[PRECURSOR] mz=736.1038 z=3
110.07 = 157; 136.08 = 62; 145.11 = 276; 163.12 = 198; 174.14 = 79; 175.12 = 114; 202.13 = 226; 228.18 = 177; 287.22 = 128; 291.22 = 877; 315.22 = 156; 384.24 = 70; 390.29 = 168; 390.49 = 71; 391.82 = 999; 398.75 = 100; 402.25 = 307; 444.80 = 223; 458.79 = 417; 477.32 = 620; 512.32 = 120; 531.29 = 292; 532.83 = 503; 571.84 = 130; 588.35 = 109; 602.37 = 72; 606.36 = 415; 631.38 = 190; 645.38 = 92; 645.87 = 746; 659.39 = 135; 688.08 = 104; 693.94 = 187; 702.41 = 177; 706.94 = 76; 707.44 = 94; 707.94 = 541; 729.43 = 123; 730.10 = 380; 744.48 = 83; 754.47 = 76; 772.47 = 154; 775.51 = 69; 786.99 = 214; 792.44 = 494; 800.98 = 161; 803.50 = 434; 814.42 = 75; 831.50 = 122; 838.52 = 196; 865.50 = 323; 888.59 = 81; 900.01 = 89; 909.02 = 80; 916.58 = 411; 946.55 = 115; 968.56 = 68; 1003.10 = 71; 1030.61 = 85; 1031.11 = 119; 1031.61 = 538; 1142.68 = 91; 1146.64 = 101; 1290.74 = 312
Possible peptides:
1. [iTRAQ4plex]-GLSEK[iTRAQ4plex]LPEK[iTRAQ4plex]WESVK[iTRAQ4plex], probability 0.99
Modifications: an iTRAQ 4-plex tag on the N-terminus, an iTRAQ 4-plex tag on K5, an iTRAQ 4-plex tag on K9 and an iTRAQ 4-plex tag on K14; Formula: C90[13C]12H168N22[15N]4O27; Precursor mass error: +1.8 ppm; Share of listed intensity explained: 68%; Bond coverage: 12 of 13; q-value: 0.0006; Protein: Ribosomal L1 domain-containing protein 1 (RSL1D1, O76021); Location: 236-249; Species: Homo sapiens; Stretches of unproven order: P7-E8
Fragment ions:
y1	291.22
y8++	645.87
y3	477.32
b9++	707.94
y6++	532.83
y5	792.44
b5	803.50
b6++	458.79
y4	606.36
b6	916.58
prec-H2O+++	730.10
b11++	865.50
y8	1290.74
b3	402.25
b4	531.29
whole tag	145.11
b1	202.13
y10++	838.52
y12+++	631.38
y9++	702.41
y2	390.29
b10++	800.98
b2	315.22
b8++	571.84
a2	287.22
y12++	946.55
y4-H2O	588.35
b8	1142.68
b12-H2O++	900.01
a6	888.59
b12++	909.02
a1	174.14
int(PEK[iTRAQ4plex]WE)	814.42
y11+++	602.37
y13++	1003.10
b3-H2O	384.24
a5	775.51

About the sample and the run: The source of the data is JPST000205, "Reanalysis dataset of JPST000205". The sample derives from Homo sapiens. Experimental condition: strain: HCT116; material: cells; health: colorectal cancer; itraq mix: metastatic clone (116, 117) vs non-metastatic parent clone (114, 115). Peptides were generated by digestion with trypsin. Instrument of acquisition: LTQ Orbitrap Velos.